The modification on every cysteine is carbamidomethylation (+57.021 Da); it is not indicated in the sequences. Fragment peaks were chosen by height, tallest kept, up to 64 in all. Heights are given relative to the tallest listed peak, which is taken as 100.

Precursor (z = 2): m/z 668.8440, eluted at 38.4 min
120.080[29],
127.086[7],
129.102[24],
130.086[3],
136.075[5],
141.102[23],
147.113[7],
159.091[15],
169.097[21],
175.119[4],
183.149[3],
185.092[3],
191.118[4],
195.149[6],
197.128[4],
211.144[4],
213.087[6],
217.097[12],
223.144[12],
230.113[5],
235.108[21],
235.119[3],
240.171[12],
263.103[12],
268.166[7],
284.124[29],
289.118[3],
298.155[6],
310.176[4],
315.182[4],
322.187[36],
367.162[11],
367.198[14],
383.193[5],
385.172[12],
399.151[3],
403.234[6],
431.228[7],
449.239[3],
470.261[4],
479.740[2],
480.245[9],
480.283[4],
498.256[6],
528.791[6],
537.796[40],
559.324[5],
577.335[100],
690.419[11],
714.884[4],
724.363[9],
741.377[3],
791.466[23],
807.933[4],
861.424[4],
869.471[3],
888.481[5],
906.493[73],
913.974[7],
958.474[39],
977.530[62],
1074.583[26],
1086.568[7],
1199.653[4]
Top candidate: FDPADTIPLGYK
Confidence: very high
Mods: none
Monoisotopic mass: 1335.6711 Da
Mass error: +1.8 ppm
Bonds covered: 10 of 11
Protein's organism: Flavobacterium johnsoniae
Precursor neutral mass: 1335.673 Da
Peptide ends: one end was not made by the enzyme
Annotation: {"120.08": "imm F", "129.10": "y(1)-H2O", "130.09": "y(1)-NH3", "136.08": "imm Y", "141.10": "int PA-CO", "147.11": "y(1)", "169.10": "int PA", "183.15": "int IP-CO", "185.09": "int DP-CO", "211.14": "int IP", "213.09": "int DP", "235.11": "a(2)", "263.10": "b(2)", "268.17": "int PLG", "284.12": "int DPA", "310.18": "y(2)", "367.20": "y(3)", "385.17": "int PADT", "399.15": "int DPAD", "431.23": "int PLGY", "480.28": "y(4)", "498.26": "int PADTI", "528.79": "y(10)-H2O++", "537.80": "y(10)++", "577.34": "y(5)", "690.42": "y(6)", "791.47": "y(7)", "888.48": "y(8)-H2O", "906.49": "y(8)", "977.53": "y(9)", "1074.58": "y(10)"}

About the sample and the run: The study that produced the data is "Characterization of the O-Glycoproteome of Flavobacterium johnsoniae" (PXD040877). The biological source of the sample is Flavobacterium johnsoniae UW101. Experimental condition: strain: UW101; extract: SDS-PAGE gel bands, trypsin digest. Enzymatic digestion was performed using trypsin. Source instrument: Orbitrap Fusion Lumos.